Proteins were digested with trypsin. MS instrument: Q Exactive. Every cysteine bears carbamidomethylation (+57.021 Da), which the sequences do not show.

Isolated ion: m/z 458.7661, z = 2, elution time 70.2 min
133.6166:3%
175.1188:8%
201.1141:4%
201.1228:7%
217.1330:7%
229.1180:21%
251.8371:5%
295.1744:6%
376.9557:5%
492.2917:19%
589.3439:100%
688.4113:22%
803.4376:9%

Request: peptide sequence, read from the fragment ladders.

Precursor neutral mass is 915.518 Da (m/z 458.7661, charge state 2+).

y-ion ladder, read starting at the C-terminus, from H2O plus a proton (19.018):
y1 175.1188: +156.1010 = R
y ion 492.2917: +317.1729 = unidentified residues
y ion 589.3439: +97.0522 = P
y ion 688.4113: +99.0674 = V
y ion 803.4376: +115.0263 = D
Whole peptide (MH+) minus the last y ion: 113.09 = L/I

These steps get as far as LDVP{317.1729}R, leaving the gaps open. Read L as L or I.

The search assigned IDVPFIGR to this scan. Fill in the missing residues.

The gap of 317.1729 is FIG, calculated 317.174.
The whole peptide comes to 915.518 Da, against 915.518 measured.

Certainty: 0.99
Peak assignments: 175.1188: y1+, 492.2917: y4+, 589.3439: y5+, 295.1744: y5++, 688.4113: y6+, 803.4376: y7+, 229.1180: b2+, 201.1228: a2+